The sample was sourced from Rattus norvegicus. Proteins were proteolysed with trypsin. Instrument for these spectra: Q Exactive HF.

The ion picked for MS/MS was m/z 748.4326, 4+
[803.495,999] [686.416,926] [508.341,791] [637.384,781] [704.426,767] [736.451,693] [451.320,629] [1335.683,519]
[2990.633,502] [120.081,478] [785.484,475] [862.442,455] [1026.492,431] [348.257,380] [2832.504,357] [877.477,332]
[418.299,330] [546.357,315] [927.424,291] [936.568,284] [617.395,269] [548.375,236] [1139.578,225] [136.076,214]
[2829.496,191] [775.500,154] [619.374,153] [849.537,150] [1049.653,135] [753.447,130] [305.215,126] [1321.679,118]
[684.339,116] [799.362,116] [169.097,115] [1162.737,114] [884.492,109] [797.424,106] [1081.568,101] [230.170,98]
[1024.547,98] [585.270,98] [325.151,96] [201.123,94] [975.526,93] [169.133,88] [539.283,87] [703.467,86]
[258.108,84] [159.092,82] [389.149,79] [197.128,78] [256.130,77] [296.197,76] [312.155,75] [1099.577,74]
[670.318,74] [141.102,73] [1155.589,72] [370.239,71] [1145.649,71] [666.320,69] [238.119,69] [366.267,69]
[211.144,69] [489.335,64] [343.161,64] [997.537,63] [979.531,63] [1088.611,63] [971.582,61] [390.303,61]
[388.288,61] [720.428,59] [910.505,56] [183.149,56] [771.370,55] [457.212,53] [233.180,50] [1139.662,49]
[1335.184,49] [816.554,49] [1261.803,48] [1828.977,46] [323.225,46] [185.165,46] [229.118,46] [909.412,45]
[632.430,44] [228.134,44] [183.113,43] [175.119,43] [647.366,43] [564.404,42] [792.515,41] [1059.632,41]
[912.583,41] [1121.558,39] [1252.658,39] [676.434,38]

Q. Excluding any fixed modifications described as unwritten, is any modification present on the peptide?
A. Yes. Modification entry: a TMTpro tag on the N-terminus and a TMTpro tag on K23.

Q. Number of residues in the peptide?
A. 23 residues long.

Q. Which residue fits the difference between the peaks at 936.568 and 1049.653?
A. They sit 113.085 apart, and that matches leucine or isoleucine (L/I) (residue mass 113.084).

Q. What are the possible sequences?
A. [+304.2071]-IQASVPASSPVMEQVLLSLVEGK[+304.2071]
Conf.: 0.99

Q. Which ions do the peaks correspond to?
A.
451.320,y1 +K[+304.2071]
508.341,y2 +G
637.384,y3 +E
736.451,y4 +V
849.537,y5 +L
936.568,y6 +S
1049.653,y7 +L
1162.737,y8 +L
1261.803,y9 +V
418.299,b1 +[+304.2071]-I
546.357,b2 +Q
617.395,b3 +A
704.426,b4 +S
803.495,b5 +V
971.582,b7 +PA
1145.649,b9 +SS
1828.977,b15
619.374,y3-H2O
686.416,b4-H2O
785.484,b5-H2O
390.303,a1
676.434,a4
775.500,a5
141.102,int. PA-CO
169.097,int. PA
169.133,int. VP-CO
183.113,int. LS-H2O
197.128,int. VP
201.123,int. LS
228.134,int. QV
229.118,int. VE
238.119,int. PAS-H2O
256.130,int. PAS
258.108,int. EQ
343.161,int. PASS
389.149,int. MEQ
457.212,int. PVME
539.283,int. PASSPV
585.270,int. PVMEQ
684.339,int. PVMEQV
305.215,intact tag

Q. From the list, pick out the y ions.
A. y1, y2, y3, y4, y5, y6, y7, y8 and y9.

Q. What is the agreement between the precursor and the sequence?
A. The theoretical m/z is 748.4327, which gives an error of -0.2 ppm.

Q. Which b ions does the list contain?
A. b1, b2, b3, b4, b5, b7, b9 and b15.